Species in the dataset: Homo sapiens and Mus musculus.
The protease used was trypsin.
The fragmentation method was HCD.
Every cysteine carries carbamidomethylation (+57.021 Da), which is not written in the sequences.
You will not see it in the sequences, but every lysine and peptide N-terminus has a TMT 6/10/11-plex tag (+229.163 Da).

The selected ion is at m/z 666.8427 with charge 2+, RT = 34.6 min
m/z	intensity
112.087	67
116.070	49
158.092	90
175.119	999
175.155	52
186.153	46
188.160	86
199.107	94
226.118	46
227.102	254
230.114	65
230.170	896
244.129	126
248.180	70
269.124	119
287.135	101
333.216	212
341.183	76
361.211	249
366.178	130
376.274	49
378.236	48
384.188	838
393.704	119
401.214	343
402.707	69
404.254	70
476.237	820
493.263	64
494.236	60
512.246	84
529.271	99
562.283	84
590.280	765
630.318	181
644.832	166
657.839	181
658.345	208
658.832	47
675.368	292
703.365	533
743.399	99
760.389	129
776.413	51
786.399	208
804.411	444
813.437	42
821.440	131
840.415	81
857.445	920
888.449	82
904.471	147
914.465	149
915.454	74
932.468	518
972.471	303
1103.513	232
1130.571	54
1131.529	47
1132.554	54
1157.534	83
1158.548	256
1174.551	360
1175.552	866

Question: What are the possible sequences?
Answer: MDNITQPER
Estimated confidence: very strong, 99%

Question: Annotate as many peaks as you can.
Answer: y1 = 175.119, y7 = 857.445, cleaved tag = 230.170, y3-NH3 = 384.188, b2 = 476.237, b3 = 590.280, b4 = 703.365, b6 = 932.468, b5 = 804.411, y3 = 401.214, y8 = 972.471, a4 = 675.368, PE internal = 227.102, b1 = 361.211, a1 = 333.216, b5-H2O = 786.399, p-H2O 2+ isotope = 658.345, y5 = 630.318, p-H2O 2+ = 657.839, b6-H2O = 914.465, a6 = 904.471, y2-NH3 = 287.135, y6 = 743.399, y4 = 529.271, PE-CO internal = 199.107, y1-NH3 = 158.092, a3 = 562.283, y4-NH3 = 512.246, y7-NH3 = 840.415, imm(R-NH3) = 112.087, TQ internal = 230.114, a5 = 776.413, QP internal = 226.118